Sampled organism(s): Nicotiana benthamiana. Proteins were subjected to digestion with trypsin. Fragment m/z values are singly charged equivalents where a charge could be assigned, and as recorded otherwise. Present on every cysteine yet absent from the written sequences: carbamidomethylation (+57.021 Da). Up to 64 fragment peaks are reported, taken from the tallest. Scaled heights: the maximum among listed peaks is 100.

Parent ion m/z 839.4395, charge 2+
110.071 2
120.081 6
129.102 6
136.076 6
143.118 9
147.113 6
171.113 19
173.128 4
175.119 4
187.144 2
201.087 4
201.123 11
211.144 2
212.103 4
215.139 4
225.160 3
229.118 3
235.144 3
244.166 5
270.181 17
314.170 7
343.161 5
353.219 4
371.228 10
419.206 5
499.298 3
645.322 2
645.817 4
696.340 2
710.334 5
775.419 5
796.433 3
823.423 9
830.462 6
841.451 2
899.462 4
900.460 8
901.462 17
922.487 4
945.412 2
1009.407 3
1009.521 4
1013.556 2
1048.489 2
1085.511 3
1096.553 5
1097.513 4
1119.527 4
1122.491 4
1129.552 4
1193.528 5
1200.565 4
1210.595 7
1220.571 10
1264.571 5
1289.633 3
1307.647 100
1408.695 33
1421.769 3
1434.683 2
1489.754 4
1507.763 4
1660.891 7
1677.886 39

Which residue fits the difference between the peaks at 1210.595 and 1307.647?
Measured gap 97.052 versus residue mass 97.053: a match to proline (P).

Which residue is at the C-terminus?
The residue is lysine (K).

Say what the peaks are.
[(1307.647, "y12"), (1408.695, "y13"), (171.113, "b2"), (270.181, "b3"), (201.123, "internal VT"), (371.228, "b4"), (823.423, "y7"), (143.118, "a2"), (1210.595, "y11"), (147.113, "y1"), (129.102, "y1-H2O"), (120.081, "immonium F"), (710.334, "y6"), (1096.553, "y10"), (1009.521, "y9"), (922.487, "y8"), (201.087, "internal EA"), (1507.763, "y14"), (353.219, "b4-H2O"), (1489.754, "y14-H2O"), (645.817, "y12-NH3++"), (212.103, "internal PN"), (173.128, "internal VT-CO"), (1289.633, "y12-H2O"), (645.322, "y12-H2O++"), (696.340, "y13-NH3++")]

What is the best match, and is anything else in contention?
AVVTPNSSVLSEEAFK
Estimated confidence: 99%
Alternatives: nothing close

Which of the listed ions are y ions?
y1, y6, y7, y8, y9, y10, y11, y12, y13 and y14.